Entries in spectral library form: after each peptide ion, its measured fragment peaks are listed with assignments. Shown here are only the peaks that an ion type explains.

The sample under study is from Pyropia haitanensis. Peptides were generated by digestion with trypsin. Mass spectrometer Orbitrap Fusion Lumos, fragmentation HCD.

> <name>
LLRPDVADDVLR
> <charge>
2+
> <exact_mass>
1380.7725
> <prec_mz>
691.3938
M/Z | I(rel) % | Ion
175.118 | 75 | y1
383.281 | 30 | b3
387.276 | 51 | y3
502.295 | 21 | y4
595.355 | 29 | b5
787.444 | 50 | y7
995.517 | 100 | b9
999.505 | 72 | y9
1094.574 | 26 | b10
Confidence: 0.99

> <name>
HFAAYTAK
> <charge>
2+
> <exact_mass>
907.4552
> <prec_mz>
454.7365
M/Z | I(rel) % | Ion
110.071 | 100 | immonium H
120.080 | 8 | immonium F
129.102 | 36 | y1-H2O
130.086 | 29 | y1-NH3
136.075 | 17 | immonium Y
147.113 | 41 | y1
201.123 | 6 | y2-NH3
218.151 | 26 | y2
257.140 | 45 | a2
285.134 | 49 | b2
290.150 | 12 | internal FAA
319.199 | 18 | y3
338.158 | 12 | b3-H2O
356.170 | 14 | b3
427.213 | 36 | b4
553.302 | 7 | y5
562.284 | 9 | a5
590.284 | 17 | b5
624.334 | 38 | y6
673.309 | 18 | b6-H2O
771.408 | 34 | y7
Confidence: 0.99

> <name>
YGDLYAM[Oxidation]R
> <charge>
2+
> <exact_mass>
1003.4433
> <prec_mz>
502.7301
M/Z | I(rel) % | Ion
136.075 | 100 | immonium Y
175.117 | 15 | y1
193.097 | 10 | a2
329.195 | 14 | y3-CH4SO
336.119 | 34 | b3
393.196 | 21 | y3
492.258 | 28 | y4-CH4SO
556.261 | 23 | y4
669.344 | 12 | y5
720.368 | 26 | y6-CH4SO
784.367 | 12 | y6
841.396 | 27 | y7
Confidence: 0.99

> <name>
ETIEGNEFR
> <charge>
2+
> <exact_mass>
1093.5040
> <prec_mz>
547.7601
M/Z | I(rel) % | Ion
112.087 | 4 | immonium R-NH3
157.109 | 5 | y1-H2O
158.092 | 23 | y1-NH3
175.119 | 100 | y1
203.104 | 4 | a2
213.087 | 4 | b2-H2O
322.190 | 7 | y2
326.174 | 4 | b3-H2O
622.296 | 33 | y5
733.328 | 7 | y6-H2O
751.339 | 28 | y6
864.421 | 12 | y7
Confidence: 0.99